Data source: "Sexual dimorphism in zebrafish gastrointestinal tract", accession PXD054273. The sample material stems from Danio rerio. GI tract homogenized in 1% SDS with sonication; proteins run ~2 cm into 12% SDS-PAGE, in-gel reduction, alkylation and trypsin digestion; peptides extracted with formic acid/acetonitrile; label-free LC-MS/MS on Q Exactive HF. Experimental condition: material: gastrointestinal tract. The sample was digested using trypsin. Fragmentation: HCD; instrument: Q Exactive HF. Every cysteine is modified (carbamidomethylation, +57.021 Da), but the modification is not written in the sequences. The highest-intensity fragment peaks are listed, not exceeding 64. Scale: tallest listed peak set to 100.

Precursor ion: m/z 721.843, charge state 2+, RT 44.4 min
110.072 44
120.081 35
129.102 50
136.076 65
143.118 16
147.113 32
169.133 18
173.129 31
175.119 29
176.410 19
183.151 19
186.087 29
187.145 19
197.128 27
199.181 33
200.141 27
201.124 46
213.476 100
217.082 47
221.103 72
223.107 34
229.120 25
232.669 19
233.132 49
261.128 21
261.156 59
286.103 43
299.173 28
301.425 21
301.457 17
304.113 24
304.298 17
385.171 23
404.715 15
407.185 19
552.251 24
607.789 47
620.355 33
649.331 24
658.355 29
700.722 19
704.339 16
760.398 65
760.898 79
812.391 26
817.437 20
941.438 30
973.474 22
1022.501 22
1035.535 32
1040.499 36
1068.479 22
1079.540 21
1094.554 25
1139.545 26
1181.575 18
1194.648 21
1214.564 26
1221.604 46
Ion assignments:
y1 147.113
y3 261.156
y6 649.331
y7 812.391
y8 941.438
y9 1040.499
b2 217.082
b3 304.113
y1-H2O 129.102
y9-H2O 1022.501
b3-H2O 286.103
b4-H2O 385.171
imm(Y) 136.076
Best hit: TDSVVEYGLW(+31.99)GGK
How sure: strong
Chemical formula: C64H95N15O23; Theoretical neutral mass: 1441.6725 Da; Bond coverage: 8 of 12; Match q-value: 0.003; Protein match: Acid phosphatase type 7 (acp7, A5D6U8); Residues: 55-67; Protein's organism: Danio rerio; Measured neutral mass: 1441.671 Da; Order taken from the database: T1-D2, G8-W10